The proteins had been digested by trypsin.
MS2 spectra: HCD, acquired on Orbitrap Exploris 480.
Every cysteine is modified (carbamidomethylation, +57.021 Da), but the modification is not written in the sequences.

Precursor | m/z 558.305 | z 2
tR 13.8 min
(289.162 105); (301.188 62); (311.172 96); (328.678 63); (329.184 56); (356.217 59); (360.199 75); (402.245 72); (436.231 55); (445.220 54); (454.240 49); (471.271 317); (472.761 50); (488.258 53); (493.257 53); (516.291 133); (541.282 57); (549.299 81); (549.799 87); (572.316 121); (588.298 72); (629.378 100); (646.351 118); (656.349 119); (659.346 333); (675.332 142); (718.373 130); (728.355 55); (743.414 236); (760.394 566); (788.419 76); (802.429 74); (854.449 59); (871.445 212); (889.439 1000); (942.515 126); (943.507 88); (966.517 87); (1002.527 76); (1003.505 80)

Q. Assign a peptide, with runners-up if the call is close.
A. LLETSTPQAR (secure)

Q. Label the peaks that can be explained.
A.
356.217 → b3
445.220 → y8^2
454.240 → y4-NH3
471.271 → y4
493.257 → y9-NH3^2
549.299 → parent-H2O^2
549.799 → parent-NH3^2
572.316 → y5
659.346 → y6
760.394 → y7
889.439 → y8
1002.527 → y9

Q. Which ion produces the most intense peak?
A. m/z 889.439, ion y8, the last 8 residues (ETSTPQAR), charge 1+.